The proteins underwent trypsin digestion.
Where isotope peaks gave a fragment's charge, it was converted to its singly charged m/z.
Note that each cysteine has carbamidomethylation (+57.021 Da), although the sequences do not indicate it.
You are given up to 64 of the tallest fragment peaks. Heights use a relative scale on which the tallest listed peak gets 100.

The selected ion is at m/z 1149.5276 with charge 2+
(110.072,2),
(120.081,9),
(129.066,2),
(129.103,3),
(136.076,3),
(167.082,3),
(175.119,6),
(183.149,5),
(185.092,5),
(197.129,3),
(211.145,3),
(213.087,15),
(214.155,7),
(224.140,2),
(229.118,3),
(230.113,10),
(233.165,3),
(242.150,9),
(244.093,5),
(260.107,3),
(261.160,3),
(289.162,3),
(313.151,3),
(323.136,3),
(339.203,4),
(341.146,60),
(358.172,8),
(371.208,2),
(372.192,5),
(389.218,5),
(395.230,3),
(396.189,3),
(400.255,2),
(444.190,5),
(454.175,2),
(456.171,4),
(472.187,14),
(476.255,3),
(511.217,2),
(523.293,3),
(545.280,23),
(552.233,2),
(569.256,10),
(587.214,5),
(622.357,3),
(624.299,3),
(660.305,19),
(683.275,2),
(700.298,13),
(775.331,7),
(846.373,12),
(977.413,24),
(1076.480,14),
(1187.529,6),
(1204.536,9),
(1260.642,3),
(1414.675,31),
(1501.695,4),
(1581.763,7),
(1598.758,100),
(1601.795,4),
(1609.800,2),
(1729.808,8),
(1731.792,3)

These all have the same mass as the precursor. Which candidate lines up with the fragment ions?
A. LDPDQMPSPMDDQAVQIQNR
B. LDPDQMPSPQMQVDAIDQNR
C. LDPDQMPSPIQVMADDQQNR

Answer: C

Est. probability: 99%
Ion assignments:
1598.758,y14
341.146,internal PDQ
1414.675,y12
977.413,y8
545.280,y4
660.305,y5
213.087,internal DP
472.187,internal PDQM
1076.480,y9
700.298,b6
846.373,y7
569.256,b5
1204.536,y10
242.150,internal IQ
1729.808,y15
775.331,y6
214.155,internal IQ-CO
175.119,y1
444.190,internal QMPS
183.149,internal PI-CO
185.092,internal PS
244.093,internal DQ
456.171,internal DPDQ
339.203,internal PIQ
1501.695,y13
622.357,internal PSPIQV
395.230,internal PSPI
211.145,internal PI
167.082,internal PS-H2O
260.107,internal QM
229.118,b2
289.162,y2
552.233,b5-NH3
683.275,b6-NH3